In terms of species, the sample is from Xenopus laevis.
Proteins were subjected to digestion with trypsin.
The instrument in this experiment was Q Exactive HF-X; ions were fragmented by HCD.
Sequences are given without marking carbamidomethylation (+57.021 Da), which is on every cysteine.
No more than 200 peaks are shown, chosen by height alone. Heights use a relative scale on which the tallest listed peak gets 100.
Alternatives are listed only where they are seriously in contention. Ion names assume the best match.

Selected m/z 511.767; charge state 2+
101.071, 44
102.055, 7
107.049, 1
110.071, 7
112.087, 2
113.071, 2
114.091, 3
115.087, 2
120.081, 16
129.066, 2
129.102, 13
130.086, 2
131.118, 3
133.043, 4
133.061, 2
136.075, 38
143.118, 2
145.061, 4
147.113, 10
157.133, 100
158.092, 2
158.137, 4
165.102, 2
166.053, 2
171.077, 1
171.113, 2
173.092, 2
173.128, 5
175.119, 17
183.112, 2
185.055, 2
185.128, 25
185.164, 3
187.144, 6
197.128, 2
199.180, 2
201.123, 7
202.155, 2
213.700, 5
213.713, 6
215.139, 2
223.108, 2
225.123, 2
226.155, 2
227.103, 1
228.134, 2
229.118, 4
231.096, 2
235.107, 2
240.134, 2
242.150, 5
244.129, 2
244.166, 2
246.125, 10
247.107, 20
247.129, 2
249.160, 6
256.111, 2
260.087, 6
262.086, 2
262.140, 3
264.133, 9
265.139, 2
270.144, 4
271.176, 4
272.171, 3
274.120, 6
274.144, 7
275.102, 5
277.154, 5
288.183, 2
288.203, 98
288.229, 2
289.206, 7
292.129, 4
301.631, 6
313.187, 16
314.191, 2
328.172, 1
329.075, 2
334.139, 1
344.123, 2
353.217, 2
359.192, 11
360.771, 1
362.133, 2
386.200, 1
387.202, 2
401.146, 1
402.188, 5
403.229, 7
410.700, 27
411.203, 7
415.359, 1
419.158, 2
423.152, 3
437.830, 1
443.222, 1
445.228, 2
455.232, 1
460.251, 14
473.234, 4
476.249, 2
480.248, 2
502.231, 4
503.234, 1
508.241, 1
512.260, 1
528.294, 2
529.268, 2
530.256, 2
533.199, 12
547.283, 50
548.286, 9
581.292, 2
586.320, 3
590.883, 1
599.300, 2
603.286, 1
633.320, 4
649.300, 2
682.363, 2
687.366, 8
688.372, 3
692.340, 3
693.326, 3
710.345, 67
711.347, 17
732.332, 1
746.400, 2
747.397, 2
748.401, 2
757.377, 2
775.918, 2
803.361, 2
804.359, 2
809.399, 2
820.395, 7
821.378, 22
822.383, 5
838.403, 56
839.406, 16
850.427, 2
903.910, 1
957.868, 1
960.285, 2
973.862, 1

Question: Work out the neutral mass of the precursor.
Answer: Mass (neutral) 1021.519 Da, computed as (m/z − 1.00728) × 2.

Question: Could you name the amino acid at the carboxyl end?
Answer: Arginine [R].

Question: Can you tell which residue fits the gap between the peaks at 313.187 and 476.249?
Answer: The spacing of 163.062 matches tyrosine (Y), whose residue mass is 163.063.

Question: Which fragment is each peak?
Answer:
| m/z | ion |
|---|---|
| 157.133 | a2 |
| 288.203 | y2 |
| 710.345 | y6 |
| 838.403 | y7 |
| 547.283 | y5 |
| 101.071 | immonium Q |
| 136.075 | immonium Y |
| 410.700 | y7-H2O(2+) |
| 185.128 | b2 |
| 821.378 | y7-NH3 |
| 175.119 | y1 |
| 711.347 | y6+i |
| 313.187 | b3 |
| 839.406 | y7+i |
| 460.251 | y4 |
| 548.286 | y5+i |
| 264.133 | internal-QY-CO |
| 201.123 | internal-DL-CO |
| 820.395 | y7-H2O |
| 274.144 | y5(2+) |
| 411.203 | y7-H2O(2+)+i |
| 289.206 | y2+i |
| 403.229 | y3 |
| 260.087 | internal-SGD |
| 822.383 | y7-NH3+i |
| 242.150 | internal-IQ |
| 229.118 | internal-DL |
| 271.176 | y2-NH3 |
| 158.137 | a2+i |
| 145.061 | internal-SG |
| 292.129 | internal-QY |
| 693.326 | y6-NH3 |
| 423.152 | internal-YSGD |
| 692.340 | y6-H2O |
| 112.087 | immonium R-NH3 |
| 158.092 | y1-NH3 |
| 530.256 | y5-NH3 |
| 476.249 | b4 |
| 529.268 | y5-H2O |
| 314.191 | b3+i |
| 265.139 | internal-QY-CO+i |
| 386.200 | y3-NH3 |
| 443.222 | y4-NH3 |

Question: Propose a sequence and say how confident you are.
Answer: AIQYSGDLR (0.99)

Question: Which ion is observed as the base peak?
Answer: Ion a2 is the peak at m/z 157.133: the first 2 residues (AI), charge 1+, minus CO.